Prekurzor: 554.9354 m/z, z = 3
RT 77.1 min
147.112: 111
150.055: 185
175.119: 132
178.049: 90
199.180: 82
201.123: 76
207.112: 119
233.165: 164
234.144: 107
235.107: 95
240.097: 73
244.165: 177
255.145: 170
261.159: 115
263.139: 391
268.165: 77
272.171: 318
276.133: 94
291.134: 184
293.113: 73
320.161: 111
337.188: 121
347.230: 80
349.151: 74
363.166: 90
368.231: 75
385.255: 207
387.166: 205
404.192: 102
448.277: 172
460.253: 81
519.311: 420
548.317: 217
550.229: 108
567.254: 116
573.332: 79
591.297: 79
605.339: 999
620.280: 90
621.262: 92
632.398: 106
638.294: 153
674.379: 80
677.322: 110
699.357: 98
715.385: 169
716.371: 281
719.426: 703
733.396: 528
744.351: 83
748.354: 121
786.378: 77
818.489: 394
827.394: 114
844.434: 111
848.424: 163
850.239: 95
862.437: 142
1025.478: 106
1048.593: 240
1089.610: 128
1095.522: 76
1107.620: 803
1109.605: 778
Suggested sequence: QFQYAYEQGYLPR - 99%
Formula: C78H107N19O22 | Precursor mass error: +0.3 ppm | Matched intensity: 36% | Bond coverage: 11 of 12 | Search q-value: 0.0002 | Neutral mass: 1661.784 Da | Residues whose order the peaks leave open: Q1-F2
Annotation: 175.119 is y1 +R, 272.171 is y2 +P, 385.255 is y3 +L, 548.317 is y4 +Y, 605.339 is y5 +G, 733.396 is y6 +Q, 862.437 is y7 +E, 276.133 is b2 +QF, 404.192 is b3 +Q, 567.254 is b4 +Y, 638.294 is b5 +A, 255.145 is y2-17, 368.231 is y3-17, 716.371 is y6-17, 844.434 is y7-18, 387.166 is b3-17, 550.229 is b4-17, 620.280 is b5-18, 621.262 is b5-17, 349.151 is int QGY, 363.166 is int QYA

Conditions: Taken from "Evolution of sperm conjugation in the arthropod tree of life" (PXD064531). The sample: organism: Cuerna striata; material: spermatostyles (pooled from several males); extract: SDS-PAGE gel slice, in-gel tryptic digest; fraction: gel slice 3. Cleaved with trypsin. Instrument: Orbitrap Fusion Lumos.